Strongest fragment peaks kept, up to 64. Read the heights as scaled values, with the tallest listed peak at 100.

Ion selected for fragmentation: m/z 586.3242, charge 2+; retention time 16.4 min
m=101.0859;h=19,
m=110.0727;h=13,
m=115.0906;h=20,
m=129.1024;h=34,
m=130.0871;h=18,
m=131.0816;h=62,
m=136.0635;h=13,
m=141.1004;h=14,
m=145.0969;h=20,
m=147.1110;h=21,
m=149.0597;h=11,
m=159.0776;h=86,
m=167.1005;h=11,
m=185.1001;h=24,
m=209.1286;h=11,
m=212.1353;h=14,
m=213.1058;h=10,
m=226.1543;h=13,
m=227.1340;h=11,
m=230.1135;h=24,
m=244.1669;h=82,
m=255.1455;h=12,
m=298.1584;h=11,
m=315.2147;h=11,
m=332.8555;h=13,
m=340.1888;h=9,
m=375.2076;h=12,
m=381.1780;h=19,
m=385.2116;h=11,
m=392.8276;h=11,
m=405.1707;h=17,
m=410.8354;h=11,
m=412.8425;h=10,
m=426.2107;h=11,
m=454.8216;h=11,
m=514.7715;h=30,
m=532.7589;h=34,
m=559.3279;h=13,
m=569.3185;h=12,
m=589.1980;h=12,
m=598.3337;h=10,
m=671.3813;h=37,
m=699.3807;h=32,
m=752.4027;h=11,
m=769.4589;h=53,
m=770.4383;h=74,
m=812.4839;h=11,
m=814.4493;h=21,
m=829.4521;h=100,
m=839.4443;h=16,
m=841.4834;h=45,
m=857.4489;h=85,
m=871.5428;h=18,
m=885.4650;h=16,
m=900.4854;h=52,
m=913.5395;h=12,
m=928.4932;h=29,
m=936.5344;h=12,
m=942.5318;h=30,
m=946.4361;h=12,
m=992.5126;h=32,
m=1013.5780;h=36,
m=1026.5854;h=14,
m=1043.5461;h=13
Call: SAATAIRGEAPK
Confidence in the match: almost certain
Other contenders: none close
Molecular formula: C49H86N16O17
Monoisotopic mass: 1170.6357 Da
Explained intensity: 54%
Bonds covered: 8 of 11
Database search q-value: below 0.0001
Protein: ABC-type transporter, ATPase component (Cgl1562, Q8NQ77)
Location: 110-121
Protein's organism: Corynebacterium glutamicum
Ions assigned: 129.1024 (y1-H2O); 130.0871 (y1-NH3); 131.0816 (a2); 147.1110 (y1); 159.0776 (b2); 226.1543 (y2-H2O); 230.1135 (b3); 244.1669 (y2); 671.3813 (b7); 770.4383 (y7); 829.4521 (a9); 839.4443 (b9-H2O); 841.4834 (y8); 857.4489 (b9); 900.4854 (a10); 928.4932 (b10); 942.5318 (y9); 1013.5780 (y10)

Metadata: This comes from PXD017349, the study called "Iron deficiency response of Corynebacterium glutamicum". Source species: Corynebacterium glutamicum ATCC 13032. Sample conditions: strain: ATCC 13032; genotype: wild type; material: cells; medium: glucose minimal medium; time: late exponential phase; treatment: regular iron; dose: 36 µM iron. The protease here was trypsin. The instrument used was TripleTOF 6600.